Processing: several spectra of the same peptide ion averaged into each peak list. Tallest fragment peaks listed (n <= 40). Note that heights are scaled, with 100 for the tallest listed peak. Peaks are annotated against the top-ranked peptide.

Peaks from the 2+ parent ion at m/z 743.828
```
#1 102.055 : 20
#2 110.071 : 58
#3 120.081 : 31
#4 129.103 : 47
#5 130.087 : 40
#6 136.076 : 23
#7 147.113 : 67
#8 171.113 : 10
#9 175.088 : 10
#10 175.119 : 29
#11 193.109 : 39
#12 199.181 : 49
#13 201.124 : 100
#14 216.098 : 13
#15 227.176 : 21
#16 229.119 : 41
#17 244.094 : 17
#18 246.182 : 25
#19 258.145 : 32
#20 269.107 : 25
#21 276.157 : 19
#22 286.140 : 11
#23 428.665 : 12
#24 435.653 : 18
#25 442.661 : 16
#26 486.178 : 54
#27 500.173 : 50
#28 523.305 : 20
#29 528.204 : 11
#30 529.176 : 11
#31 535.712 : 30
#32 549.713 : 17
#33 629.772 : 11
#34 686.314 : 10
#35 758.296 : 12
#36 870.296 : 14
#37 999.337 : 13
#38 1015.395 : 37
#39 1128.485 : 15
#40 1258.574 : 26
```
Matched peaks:
147.113 y1
276.157 y2
629.772 y11²⁺
686.314 y12²⁺
229.119 b2
286.140 b3
870.296 b8
999.337 b9
129.103 y1-H2O
130.087 y1-NH3
201.124 a2
258.145 a3
102.055 immonium E
What it could be:
  DLGSMDVNEVIEK + a potassium ion in place of a proton (+37.956 Da) (site open) (confidence 99%)
Organism: Escherichia coli

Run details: Sample source (organism): Escherichia coli. Which fragmentation method? HCD.